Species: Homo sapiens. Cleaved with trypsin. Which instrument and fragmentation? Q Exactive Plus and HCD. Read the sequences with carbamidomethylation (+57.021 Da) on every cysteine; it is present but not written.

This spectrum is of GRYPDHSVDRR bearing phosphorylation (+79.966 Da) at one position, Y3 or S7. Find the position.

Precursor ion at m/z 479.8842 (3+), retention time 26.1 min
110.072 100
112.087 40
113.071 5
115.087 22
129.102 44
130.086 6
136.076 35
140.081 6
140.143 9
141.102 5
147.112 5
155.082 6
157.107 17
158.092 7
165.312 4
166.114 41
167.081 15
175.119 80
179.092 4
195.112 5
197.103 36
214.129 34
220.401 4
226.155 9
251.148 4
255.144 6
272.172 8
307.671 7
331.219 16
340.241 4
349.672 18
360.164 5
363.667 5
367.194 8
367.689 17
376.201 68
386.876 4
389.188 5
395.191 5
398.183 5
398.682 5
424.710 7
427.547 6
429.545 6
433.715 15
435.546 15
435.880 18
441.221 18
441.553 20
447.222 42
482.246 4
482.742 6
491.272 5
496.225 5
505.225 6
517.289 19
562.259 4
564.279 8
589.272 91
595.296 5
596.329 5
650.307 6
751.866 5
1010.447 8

With the modification at S7, the peptide reads GRYPDHS[Phospho]VDRR. Putting the modification on S7 matches b6++ at 363.667 and b5+ at 589.272; putting it on Y3 does not.

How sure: confident, 99%
Assigned peaks: 110.072 H immonium; 589.272 b5+; 175.119 y1+; 376.201 y6-H3PO4++; 447.222 precursor-H3PO4+++; 166.114 y2++; 112.087 R-NH3 immonium; 197.103 b2-NH3+; 136.076 Y immonium; 214.129 b2+; 157.107 y1-H2O+; 331.219 y2+; 433.715 y7-H3PO4++; 307.671 y5-H3PO4++; 158.092 y1-NH3+; 505.225 b9-H3PO4++; 360.164 b3-NH3+; 398.682 b7-H3PO4++ isotope; 363.667 b6++; 398.183 b7-H3PO4++; 482.246 y8-H3PO4++